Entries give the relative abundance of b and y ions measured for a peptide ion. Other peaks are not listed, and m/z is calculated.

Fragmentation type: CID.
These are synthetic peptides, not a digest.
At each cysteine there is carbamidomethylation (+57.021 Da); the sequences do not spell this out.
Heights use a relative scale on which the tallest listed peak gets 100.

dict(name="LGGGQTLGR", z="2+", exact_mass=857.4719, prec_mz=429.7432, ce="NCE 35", mz=[688.374, 745.395, 446.272, 232.140, 345.224, 171.113, 413.214, 574.331, 631.352, 373.201, 228.134, 627.346, 285.156, 514.262, 175.119, 287.669, 684.367, 316.180], abundance=[100, 85, 77, 44, 43, 31, 21, 21, 19, 15, 9, 9, 7, 7, 4, 3, 2, 1], assignment=["y(7)", "y(8)", "y(4)", "y(2)", "y(3)", "b(2)", "b(5)", "y(5)", "y(6)", "y(8)++", "b(3)", "b(7)", "b(4)", "b(6)", "y(1)", "y(5)++", "b(8)", "y(6)++"])

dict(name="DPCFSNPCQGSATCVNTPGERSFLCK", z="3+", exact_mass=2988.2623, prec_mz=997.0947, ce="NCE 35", mz=[1135.012, 1235.549, 1309.083, 942.441, 1192.033, 978.344, 721.261, 547.277, 704.356, 607.218, 784.371, 834.895, 1086.485, 1093.546, 520.186, 597.800, 939.472, 373.118, 870.414, 654.328, 913.930, 1106.403, 1194.594, 1389.099, 1163.424, 1285.528, 1342.070, 1407.705, 1422.541, 470.239, 810.429, 818.314, 1250.457], abundance=[100, 48, 24, 18, 17, 12, 11, 10, 8, 6, 6, 6, 6, 6, 5, 5, 5, 4, 4, 3, 3, 3, 3, 3, 2, 2, 2, 2, 2, 1, 1, 1, 1], assignment=["y(20)++", "y(22)++", "y(23)++", "y(17)++", "y(21)++", "b(8)", "b(6)", "y(9)++", "y(12)++", "b(5)", "y(13)++", "y(14)++", "y(19)++", "y(9)", "b(4)", "y(10)++", "y(7)", "b(3)", "y(15)++", "y(5)", "y(16)++", "b(9)", "y(10)", "y(24)++", "b(10)", "b(23)++", "b(24)++", "y(12)", "b(13)", "y(7)++", "y(6)", "b(7)", "b(11)"])

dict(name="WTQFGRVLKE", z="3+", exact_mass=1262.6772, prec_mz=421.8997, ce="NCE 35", mz=[488.782, 539.306, 351.219, 416.193, 558.819, 288.134, 424.753, 148.060, 389.239, 701.430, 276.155, 322.708, 488.308, 494.772], abundance=[100, 64, 27, 22, 19, 11, 10, 8, 4, 4, 3, 2, 2, 2], assignment=["y(8)++", "y(9)++", "y(6)++", "b(3)", "b(9)++", "b(2)", "y(7)++", "y(1)", "y(3)", "y(6)", "y(2)", "y(5)++", "y(4)", "b(8)++"])

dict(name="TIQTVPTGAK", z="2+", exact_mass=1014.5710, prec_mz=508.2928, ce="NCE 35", mz=[401.227, 801.446, 473.272, 673.388, 215.139, 343.198, 543.314, 572.340, 444.245, 457.769], abundance=[100, 84, 41, 39, 24, 13, 10, 10, 6, 2], assignment=["y(8)++", "y(8)", "y(5)", "y(7)", "b(2)", "b(3)", "b(5)", "y(6)", "b(4)", "y(9)++"])

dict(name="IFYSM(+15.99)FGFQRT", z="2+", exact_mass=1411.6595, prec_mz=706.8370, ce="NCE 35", mz=[647.308, 576.761, 1152.514, 755.383, 989.451, 608.315, 650.295, 902.419, 551.294, 658.291, 261.160, 404.225, 805.359, 1009.449, 1137.507, 276.167, 424.223, 862.380, 451.713, 495.229, 511.255, 1299.583], abundance=[100, 69, 57, 53, 51, 50, 29, 25, 23, 20, 17, 16, 15, 14, 12, 11, 9, 9, 8, 5, 5, 2], assignment=["b(10)++", "y(9)++", "y(9)", "y(6)", "y(8)", "y(5)", "y(10)++", "y(7)", "y(4)", "b(5)", "b(2)", "y(3)", "b(6)", "b(8)", "b(9)", "y(2)", "b(3)", "b(7)", "y(7)++", "y(8)++", "b(4)", "y(10)"])